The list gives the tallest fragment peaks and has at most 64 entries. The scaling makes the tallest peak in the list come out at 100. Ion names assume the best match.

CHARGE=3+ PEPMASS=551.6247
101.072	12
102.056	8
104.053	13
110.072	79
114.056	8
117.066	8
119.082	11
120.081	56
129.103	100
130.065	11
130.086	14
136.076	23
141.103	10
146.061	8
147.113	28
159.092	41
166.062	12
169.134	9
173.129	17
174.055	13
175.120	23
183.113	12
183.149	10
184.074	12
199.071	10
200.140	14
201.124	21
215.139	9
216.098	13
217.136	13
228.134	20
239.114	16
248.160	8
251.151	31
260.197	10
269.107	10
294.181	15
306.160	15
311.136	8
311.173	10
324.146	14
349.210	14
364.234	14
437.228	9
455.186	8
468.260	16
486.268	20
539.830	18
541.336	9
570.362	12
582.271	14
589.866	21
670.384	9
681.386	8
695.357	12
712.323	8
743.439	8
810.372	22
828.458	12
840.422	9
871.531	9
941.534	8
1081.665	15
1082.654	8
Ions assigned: 147.113 -> y1 +K, 248.160 -> y2 +T, 349.210 -> y3 +T, 486.268 -> y4 +H, 670.384 -> y6 +AI, 828.458 -> y8 +SA, 941.534 -> y9 +L, 712.323 -> b6, 129.103 -> y1-H2O, 130.086 -> y1-NH3, 468.260 -> y4-H2O, 117.066 -> a2, 437.228 -> LWH internal, 455.186 -> WHM internal, 104.053 -> immonium M, 110.072 -> immonium H, 159.092 -> immonium W
Peptide candidates:
1. GSLWHMLSAAIHTTK | 99%
PTMs: none
Molecular formula: C74H117N21O20S
Precursor mass error: +1.1 ppm
Explained intensity: 37%
Neutral mass: 1651.852 Da
Residues the ladder does not order: G1-M6, S8-A9, A10-I11

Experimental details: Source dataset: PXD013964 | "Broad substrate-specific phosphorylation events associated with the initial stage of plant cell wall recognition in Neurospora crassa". Taxonomy: Neurospora crassa. Experimental condition: strain: FGSC 2489; genotype: wild type; medium: Vogel's salts, pre-grown on 2% sucrose; treatment: D-galacturonic acid + L-rhamnose; dose: 1 mM each; time: 2 minute. The peptides result from digestion with trypsin. Mass spectrometer: Q Exactive.